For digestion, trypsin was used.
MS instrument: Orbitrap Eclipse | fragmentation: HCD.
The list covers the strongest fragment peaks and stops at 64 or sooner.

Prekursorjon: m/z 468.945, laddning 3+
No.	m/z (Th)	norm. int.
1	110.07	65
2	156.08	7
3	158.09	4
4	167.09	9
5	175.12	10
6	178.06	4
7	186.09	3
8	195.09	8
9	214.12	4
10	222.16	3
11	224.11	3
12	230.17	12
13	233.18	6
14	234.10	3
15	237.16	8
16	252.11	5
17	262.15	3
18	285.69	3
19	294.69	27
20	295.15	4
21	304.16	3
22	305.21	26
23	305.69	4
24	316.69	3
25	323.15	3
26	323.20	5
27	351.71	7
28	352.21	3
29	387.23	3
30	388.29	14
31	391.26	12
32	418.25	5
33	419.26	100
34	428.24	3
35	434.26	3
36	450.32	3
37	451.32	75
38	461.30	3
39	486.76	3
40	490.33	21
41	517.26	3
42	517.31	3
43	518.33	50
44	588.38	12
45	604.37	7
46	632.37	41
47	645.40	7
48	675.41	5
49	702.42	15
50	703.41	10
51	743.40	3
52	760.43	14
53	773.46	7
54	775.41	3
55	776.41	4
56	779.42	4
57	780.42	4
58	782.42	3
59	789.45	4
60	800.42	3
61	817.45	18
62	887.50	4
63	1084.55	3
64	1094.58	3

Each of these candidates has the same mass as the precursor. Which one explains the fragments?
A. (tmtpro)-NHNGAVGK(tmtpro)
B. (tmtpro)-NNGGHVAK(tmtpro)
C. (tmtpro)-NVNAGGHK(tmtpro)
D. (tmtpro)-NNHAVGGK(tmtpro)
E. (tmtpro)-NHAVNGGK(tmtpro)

(C)
b and y ions matched in the spectrum: 2 for A, 2 for B, 16 for C, 2 for D and 2 for E.

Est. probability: 99%
Interpreted peaks: 451.32 y1, 588.38 y2, 294.69 y2++, 645.40 y3, 323.20 y3++, 702.42 y4, 351.71 y4++, 773.46 y5, 387.23 y5++, 887.50 y6, 419.26 b1, 518.33 b2, 632.37 b3, 703.41 b4, 760.43 b5, 817.45 b6, 743.40 b5-NH3, 800.42 b6-NH3, 391.26 a1, 490.33 a2, 604.37 a3, 675.41 a4, 789.45 a6, 158.09 NA-CO internal, 167.09 GH-CO internal, 186.09 NA internal, 195.09 GH internal, 214.12 VN internal, 252.11 GGH internal, 323.15 AGGH internal, 110.07 imm H, 305.21 whole tag